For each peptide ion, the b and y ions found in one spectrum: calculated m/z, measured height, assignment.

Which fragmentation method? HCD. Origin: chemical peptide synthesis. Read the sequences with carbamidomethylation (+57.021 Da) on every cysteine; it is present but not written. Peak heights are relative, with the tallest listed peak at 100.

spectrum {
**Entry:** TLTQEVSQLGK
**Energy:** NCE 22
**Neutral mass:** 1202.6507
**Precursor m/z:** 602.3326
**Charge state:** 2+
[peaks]
1) 147.113 [16] "y_1+"
2) 204.134 [27] "y_2+"
3) 215.139 [69] "b_2+"
4) 316.187 [16] "b_3+"
5) 316.192 [16] "y_6++"
6) 317.218 [9] "y_3+"
7) 444.245 [10] "b_4+"
8) 445.277 [7] "y_4+"
9) 495.267 [100] "y_9++"
10) 532.309 [30] "y_5+"
11) 551.809 [10] "y_10++"
12) 573.288 [18] "b_5+"
13) 631.377 [27] "y_6+"
14) 672.356 [10] "b_6+"
15) 759.388 [6] "b_7+"
16) 760.420 [36] "y_7+"
17) 888.479 [29] "y_8+"
18) 989.526 [65] "y_9+"
19) 1000.531 [9] "b_9+"
}

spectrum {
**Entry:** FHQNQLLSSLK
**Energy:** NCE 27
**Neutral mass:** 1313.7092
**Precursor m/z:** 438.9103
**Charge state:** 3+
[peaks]
1) 147.113 [17] "y_1+"
2) 260.197 [11] "y_2+"
3) 264.122 [15] "b_4++"
4) 274.176 [4] "y_5++"
5) 285.135 [15] "b_2+"
6) 328.151 [18] "b_5++"
7) 347.229 [16] "y_3+"
8) 384.693 [2] "b_6++"
9) 413.193 [9] "b_3+"
10) 434.261 [62] "y_4+"
11) 527.236 [12] "b_4+"
12) 547.345 [100] "y_5+"
13) 655.295 [40] "b_5+"
14) 660.429 [22] "y_6+"
15) 768.379 [10] "b_6+"
}

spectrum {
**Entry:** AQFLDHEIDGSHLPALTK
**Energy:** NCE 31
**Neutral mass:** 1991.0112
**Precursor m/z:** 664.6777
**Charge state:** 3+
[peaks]
1) 147.113 [26] "y_1+"
2) 200.103 [84] "b_2+"
3) 248.160 [28] "y_2+"
4) 347.171 [22] "b_3+"
5) 361.245 [10] "y_3+"
6) 390.242 [19] "y_7++"
7) 421.196 [2] "b_7++"
8) 432.282 [5] "y_4+"
9) 433.758 [4] "y_8++"
10) 462.269 [22] "y_9++"
11) 519.783 [3] "y_10++"
12) 529.334 [100] "y_5+"
13) 640.846 [6] "y_12++"
14) 642.419 [27] "y_6+"
15) 675.807 [31] "b_12++"
16) 709.375 [31] "y_13++"
17) 712.341 [4] "b_6+"
18) 732.349 [14] "b_13++"
19) 766.889 [29] "y_14++"
20) 779.477 [7] "y_7+"
21) 780.876 [2] "b_14++"
22) 816.394 [17] "b_15++"
23) 823.431 [28] "y_15++"
24) 841.384 [9] "b_7+"
25) 872.936 [7] "b_16++"
26) 896.965 [66] "y_16++"
27) 923.531 [9] "y_9+"
28) 954.468 [3] "b_8+"
29) 1038.558 [15] "y_10+"
30) 1069.495 [14] "b_9+"
31) 1126.516 [4] "b_10+"
32) 1213.548 [11] "b_11+"
33) 1280.684 [5] "y_12+"
34) 1463.691 [4] "b_13+"
}

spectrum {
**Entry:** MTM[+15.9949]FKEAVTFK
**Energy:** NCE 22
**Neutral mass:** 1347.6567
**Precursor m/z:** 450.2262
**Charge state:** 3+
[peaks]
1) 147.113 [5] "y_1+"
2) 233.095 [5] "b_2+"
3) 294.181 [2] "y_2+"
4) 328.151 [1] "b_5++"
5) 392.672 [1] "b_6++"
6) 395.229 [6] "y_3+"
7) 411.740 [1] "y_7++"
8) 428.191 [1] "b_7++"
9) 477.725 [1] "b_8++"
10) 485.274 [6] "y_8++"
11) 494.297 [15] "y_4+"
12) 527.199 [1] "b_4+"
13) 558.792 [26] "y_9++"
14) 565.334 [4] "y_5+"
15) 609.315 [100] "y_10++"
16) 694.377 [5] "y_6+"
17) 855.374 [1] "b_7+"
18) 969.540 [2] "y_8+"
}

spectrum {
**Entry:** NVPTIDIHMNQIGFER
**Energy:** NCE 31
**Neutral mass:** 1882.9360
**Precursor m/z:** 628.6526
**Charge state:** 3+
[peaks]
1) 175.119 [13] "y_1+"
2) 214.119 [37] "b_2+"
3) 304.162 [4] "y_2+"
4) 311.171 [2] "b_3+"
5) 451.230 [3] "y_3+"
6) 497.742 [1] "y_8++"
7) 508.251 [28] "y_4+"
8) 566.272 [24] "y_9++"
9) 621.336 [13] "y_5+"
10) 622.814 [21] "y_10++"
11) 680.327 [14] "y_11++"
12) 736.869 [28] "y_12++"
13) 749.394 [8] "y_6+"
14) 787.393 [29] "y_13++"
15) 835.920 [100] "y_14++"
16) 863.437 [21] "y_7+"
17) 994.477 [23] "y_8+"
18) 1131.536 [26] "y_9+"
19) 1244.620 [6] "y_10+"
20) 1359.647 [6] "y_11+"
21) 1472.731 [1] "y_12+"
22) 1573.779 [1] "y_13+"
}

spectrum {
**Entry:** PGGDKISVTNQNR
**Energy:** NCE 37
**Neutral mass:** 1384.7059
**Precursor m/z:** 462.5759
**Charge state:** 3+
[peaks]
1) 155.081 [12] "b_2+"
2) 175.119 [17] "y_1+"
3) 212.103 [9] "b_3+"
4) 228.116 [1] "b_5++"
5) 284.658 [3] "b_6++"
6) 289.162 [10] "y_2+"
7) 327.130 [39] "b_4+"
8) 328.174 [3] "b_7++"
9) 417.220 [20] "y_3+"
10) 455.225 [24] "b_5+"
11) 530.299 [4] "y_9++"
12) 531.263 [44] "y_4+"
13) 568.309 [3] "b_6+"
14) 632.311 [100] "y_5+"
15) 644.834 [2] "y_12++"
16) 655.341 [5] "b_7+"
17) 731.379 [26] "y_6+"
18) 754.409 [1] "b_8+"
19) 818.411 [96] "y_7+"
20) 931.496 [23] "y_8+"
21) 1059.591 [1] "y_9+"
}

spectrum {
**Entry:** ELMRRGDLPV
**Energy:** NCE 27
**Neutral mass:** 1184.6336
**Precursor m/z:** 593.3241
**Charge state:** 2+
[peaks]
1) 215.139 [27] "y_2+"
2) 328.223 [7] "y_3+"
3) 429.716 [100] "b_7++"
4) 486.258 [24] "b_8++"
5) 528.803 [22] "y_9++"
6) 534.785 [7] "b_9++"
7) 656.373 [3] "y_6+"
8) 858.425 [5] "b_7+"
}

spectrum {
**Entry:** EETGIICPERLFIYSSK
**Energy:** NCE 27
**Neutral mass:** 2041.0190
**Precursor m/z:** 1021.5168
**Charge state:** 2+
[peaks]
1) 147.113 [21] "y_1+"
2) 234.145 [44] "y_2+"
3) 259.092 [11] "b_2+"
4) 321.177 [75] "y_3+"
5) 360.140 [5] "b_3+"
6) 417.162 [23] "b_4+"
7) 484.240 [100] "y_4+"
8) 530.246 [44] "b_5+"
9) 597.324 [29] "y_5+"
10) 643.330 [19] "b_6+"
11) 649.824 [7] "b_11++"
12) 700.356 [11] "y_11++"
13) 723.358 [11] "b_12++"
14) 744.393 [11] "y_6+"
15) 756.898 [18] "y_12++"
16) 779.900 [9] "b_13++"
17) 803.360 [10] "b_7+"
18) 813.440 [8] "y_13++"
19) 841.950 [19] "y_14++"
20) 857.477 [6] "y_7+"
21) 861.432 [8] "b_14++"
22) 892.474 [64] "y_15++"
23) 904.948 [5] "b_15++"
24) 948.464 [4] "b_16++"
25) 956.995 [21] "y_16++"
26) 1142.620 [3] "y_9+"
27) 1185.557 [7] "b_10+"
28) 1239.673 [59] "y_10+"
29) 1298.641 [13] "b_11+"
30) 1399.704 [67] "y_11+"
31) 1445.709 [23] "b_12+"
32) 1512.788 [47] "y_12+"
33) 1558.793 [55] "b_13+"
34) 1625.872 [3] "y_13+"
35) 1682.893 [5] "y_14+"
36) 1721.857 [32] "b_14+"
37) 1783.941 [4] "y_15+"
38) 1808.889 [18] "b_15+"
39) 1895.921 [6] "b_16+"
}